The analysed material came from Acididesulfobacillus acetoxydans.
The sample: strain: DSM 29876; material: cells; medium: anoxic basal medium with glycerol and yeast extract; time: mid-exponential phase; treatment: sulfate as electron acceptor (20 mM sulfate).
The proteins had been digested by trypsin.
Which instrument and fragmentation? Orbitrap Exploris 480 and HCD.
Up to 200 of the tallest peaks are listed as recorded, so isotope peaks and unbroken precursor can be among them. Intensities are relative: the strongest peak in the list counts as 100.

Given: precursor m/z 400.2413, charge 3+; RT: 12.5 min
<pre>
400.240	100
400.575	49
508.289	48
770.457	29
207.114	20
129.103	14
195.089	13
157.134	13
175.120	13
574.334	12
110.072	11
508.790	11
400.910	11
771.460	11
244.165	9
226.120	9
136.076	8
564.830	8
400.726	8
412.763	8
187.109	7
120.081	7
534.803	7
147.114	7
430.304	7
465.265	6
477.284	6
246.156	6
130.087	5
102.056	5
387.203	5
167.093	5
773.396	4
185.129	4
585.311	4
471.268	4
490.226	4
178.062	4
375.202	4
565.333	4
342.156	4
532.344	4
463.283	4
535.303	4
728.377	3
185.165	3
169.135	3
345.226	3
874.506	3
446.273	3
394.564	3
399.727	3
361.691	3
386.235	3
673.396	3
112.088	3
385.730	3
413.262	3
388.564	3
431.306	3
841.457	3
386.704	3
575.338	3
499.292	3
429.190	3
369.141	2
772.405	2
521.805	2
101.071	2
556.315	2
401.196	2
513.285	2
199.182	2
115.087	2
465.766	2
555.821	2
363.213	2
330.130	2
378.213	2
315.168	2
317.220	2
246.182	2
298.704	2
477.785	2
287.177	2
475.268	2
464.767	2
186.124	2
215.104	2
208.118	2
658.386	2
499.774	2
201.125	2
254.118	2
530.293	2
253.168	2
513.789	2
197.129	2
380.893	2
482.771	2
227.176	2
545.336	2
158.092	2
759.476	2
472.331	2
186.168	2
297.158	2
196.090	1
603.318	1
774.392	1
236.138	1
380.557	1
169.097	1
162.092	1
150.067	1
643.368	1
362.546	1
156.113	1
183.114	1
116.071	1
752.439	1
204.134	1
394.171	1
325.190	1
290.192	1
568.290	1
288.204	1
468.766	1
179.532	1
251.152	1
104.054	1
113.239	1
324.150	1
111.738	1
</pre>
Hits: {"IRGLRLDEAR": "90%"}
Explained intensity: 35%
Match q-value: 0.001
Species: Acididesulfobacillus acetoxydans
Stretches of unproven order: G3-R5
Fragment assignments:
mz,ion
102.056,imm(E)
112.088,imm(R-NH3)
158.092,y1-NH3+
175.120,y1+
246.156,y2+
253.168,b2-NH3+
290.192,b5-NH3++
298.704,b5++
362.546,y9+++
375.202,y3+
394.564,prec-NH3+++
400.240,prec+++
400.575,prec+++ 13C
400.910,prec+++ 13C2
412.763,b7++
413.262,b7++ 13C
465.265,y8++
465.766,y8++ 13C
468.766,b8-NH3++
477.284,b8++
477.785,b8++ 13C
490.226,y4+
534.803,y9-NH3++
535.303,y9-NH3++ 13C
585.311,y5-H2O+
603.318,y5+